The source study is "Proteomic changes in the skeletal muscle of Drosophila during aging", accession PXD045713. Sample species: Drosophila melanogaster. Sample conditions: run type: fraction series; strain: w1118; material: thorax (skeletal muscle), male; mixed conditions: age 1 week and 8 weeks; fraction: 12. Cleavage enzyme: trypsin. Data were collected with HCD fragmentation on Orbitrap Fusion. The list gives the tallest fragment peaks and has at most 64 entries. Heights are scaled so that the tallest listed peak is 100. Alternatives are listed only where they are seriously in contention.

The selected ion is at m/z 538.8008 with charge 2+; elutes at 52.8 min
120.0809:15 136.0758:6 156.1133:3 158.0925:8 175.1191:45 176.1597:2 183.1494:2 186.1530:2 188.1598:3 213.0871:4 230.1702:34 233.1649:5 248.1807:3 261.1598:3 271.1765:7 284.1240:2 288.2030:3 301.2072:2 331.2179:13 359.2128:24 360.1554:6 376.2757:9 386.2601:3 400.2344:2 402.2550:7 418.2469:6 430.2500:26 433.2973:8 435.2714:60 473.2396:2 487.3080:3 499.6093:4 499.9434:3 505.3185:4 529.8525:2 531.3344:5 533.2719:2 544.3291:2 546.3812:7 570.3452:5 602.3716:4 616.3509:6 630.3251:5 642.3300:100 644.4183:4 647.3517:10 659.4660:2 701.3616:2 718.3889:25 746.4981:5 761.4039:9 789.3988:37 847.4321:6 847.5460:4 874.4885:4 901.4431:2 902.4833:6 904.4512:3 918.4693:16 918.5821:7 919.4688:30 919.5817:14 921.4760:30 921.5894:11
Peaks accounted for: y1+ +R 175.12; y2+ +L 288.20; y3+ +F 435.27; y5+ +PD 647.35; y6+ +A 718.39; b1+ +(tmt)-E 359.21; b2+ +A 430.25; b4+ +PD 642.33; b5+ +F 789.40; b6+ +L 902.48; y1-NH3+ 158.09; y2-NH3+ 271.18; y3-NH3+ 418.25; y4-NH3+ 533.27; y5-NH3+ 630.33; y6-NH3+ 701.36; a1+ 331.22; a2+ 402.26; a5+ 761.40; a6+ 874.49; PD internal 213.09; FL-CO internal 233.16; FL internal 261.16; APD internal 284.12; PDF internal 360.16; PDFL internal 473.24; imm. F 120.08; whole tag 230.17
Interpretation: (tmt)-EAPDFLR
Probability: 0.99
Formula: C46[13C]4H78N11[15N]O14 | Monoisotopic mass: 1075.5865 Da | Share of listed intensity explained: 67% | Residues whose order the peaks leave open: P3-D4